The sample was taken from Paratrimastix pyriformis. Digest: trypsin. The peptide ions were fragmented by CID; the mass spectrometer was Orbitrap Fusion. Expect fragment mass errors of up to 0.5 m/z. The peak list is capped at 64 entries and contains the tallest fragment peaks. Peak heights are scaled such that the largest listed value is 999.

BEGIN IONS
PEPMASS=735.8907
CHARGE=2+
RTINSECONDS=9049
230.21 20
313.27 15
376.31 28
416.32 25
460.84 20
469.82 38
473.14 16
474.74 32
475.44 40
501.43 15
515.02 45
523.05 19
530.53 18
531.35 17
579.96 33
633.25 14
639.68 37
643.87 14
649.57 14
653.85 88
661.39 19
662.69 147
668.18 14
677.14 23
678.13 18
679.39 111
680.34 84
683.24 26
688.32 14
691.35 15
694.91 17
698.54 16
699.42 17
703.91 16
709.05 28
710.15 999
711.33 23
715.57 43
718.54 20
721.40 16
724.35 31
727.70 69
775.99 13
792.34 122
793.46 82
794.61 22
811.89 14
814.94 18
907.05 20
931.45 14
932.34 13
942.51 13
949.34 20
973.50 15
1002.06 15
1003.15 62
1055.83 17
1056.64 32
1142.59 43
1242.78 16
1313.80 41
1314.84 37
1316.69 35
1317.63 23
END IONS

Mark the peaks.
b4 792.34
y5 679.39
b8(2+) 653.85
b7(2+) 579.96
b1 416.32

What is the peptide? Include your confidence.
[+229.1629]-WNFDRPLFF, probability 0.99

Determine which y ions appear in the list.
y5.

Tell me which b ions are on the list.
b1, b4, b7 and b8.

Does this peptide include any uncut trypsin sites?
Count: 0.